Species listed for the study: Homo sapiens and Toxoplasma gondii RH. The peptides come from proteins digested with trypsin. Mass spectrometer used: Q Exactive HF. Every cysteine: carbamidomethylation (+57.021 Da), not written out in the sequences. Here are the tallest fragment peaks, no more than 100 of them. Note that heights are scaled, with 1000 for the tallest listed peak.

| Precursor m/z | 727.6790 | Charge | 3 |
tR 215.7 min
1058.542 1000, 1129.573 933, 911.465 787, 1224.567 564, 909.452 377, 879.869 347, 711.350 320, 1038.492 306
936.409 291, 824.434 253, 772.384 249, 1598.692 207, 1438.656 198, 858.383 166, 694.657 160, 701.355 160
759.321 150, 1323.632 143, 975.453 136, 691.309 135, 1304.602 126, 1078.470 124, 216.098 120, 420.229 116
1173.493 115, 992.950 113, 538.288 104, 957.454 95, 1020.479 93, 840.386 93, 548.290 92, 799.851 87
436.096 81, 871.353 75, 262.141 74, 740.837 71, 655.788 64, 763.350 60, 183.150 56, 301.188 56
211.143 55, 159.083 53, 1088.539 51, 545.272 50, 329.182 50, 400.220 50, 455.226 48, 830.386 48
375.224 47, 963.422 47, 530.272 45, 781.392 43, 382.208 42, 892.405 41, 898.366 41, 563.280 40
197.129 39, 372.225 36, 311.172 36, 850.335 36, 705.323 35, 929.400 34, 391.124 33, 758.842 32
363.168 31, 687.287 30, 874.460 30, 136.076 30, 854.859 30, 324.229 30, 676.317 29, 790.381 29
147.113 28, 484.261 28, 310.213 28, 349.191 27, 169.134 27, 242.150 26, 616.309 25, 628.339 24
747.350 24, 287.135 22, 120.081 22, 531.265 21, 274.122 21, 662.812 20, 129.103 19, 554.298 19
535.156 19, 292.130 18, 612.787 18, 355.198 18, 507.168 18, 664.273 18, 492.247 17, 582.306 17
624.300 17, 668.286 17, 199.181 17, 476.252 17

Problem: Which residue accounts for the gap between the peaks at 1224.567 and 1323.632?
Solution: That is a gap of 99.065, so it matches valine (V) (residue mass 99.068).

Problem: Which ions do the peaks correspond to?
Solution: 147.113: y1 +K, 262.141: y2 +D, 375.224: y3 +L, 538.288: y4 +Y, 701.355: y5 +Y, 772.384: y6 +A, 909.452: y7 +H, 455.226: y7++, 1038.492: y8 +E, 1224.567: y9 +W, 612.787: y9++, 1323.632: y10 +V, 1438.656: y11 +D, 1598.692: y12 +C, 799.851: y12++, 879.869: y13++ +C, 936.409: y14++ +L, 992.950: y15++ +L, 694.657: y16+++ +P, 197.129: b2 +VP, 310.213: b3 +L, 858.383: b7, 957.454: b8 +V, 705.323: b11++ +WEH, 740.837: b12++ +A, 129.103: y1-H2O, 1020.479: y8-H2O, 871.353: y13-NH3++, 840.386: b7-H2O, 169.134: a2, 830.386: a7, 324.229: PLL internal, 436.096: CCD internal, 484.261: PLLC internal, 759.321: PLLCCD internal, 136.076: Y immonium

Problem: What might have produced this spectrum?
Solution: VPLLCCDVWEHAYYLDK
Probability correct: 99%
Lower-ranked matches: nothing close